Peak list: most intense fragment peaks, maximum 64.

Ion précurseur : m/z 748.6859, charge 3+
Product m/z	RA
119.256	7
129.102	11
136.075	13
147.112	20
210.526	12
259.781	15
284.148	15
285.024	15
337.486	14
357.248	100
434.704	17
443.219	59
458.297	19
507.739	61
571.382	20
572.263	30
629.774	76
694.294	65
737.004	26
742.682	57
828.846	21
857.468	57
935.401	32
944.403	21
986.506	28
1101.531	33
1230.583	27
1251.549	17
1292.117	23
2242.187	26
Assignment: KRDHANYEEDENGDITPIK (secure)
Elemental formula: C94H146N28O36
Monoisotopic mass: 2243.0455 Da
Mass error: -4.3 ppm
Backbone bonds with an ion: 9 of 18
Protein match: M-phase phosphoprotein 6 (MPHOSPH6, Q99547)
Protein positions: 132-150
Peak identities: 147.112 y1, 357.248 y3, 458.297 y4, 571.382 y5, 857.468 y8, 986.506 y9, 1101.531 y10, 1230.583 y11, 443.219 b7^2, 507.739 b8^2, 572.263 b9^2, 629.774 b10^2, 694.294 b11^2, 944.403 b16^2, 129.102 y1-H2O, 434.704 b7-NH3^2, 935.401 b16-H2O^2, 742.682 precursor-H2O^3, 136.075 imm(Y)

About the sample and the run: The sample was obtained from Homo sapiens. The protein sample was treated with trypsin for digestion. Fragmentation | HCD.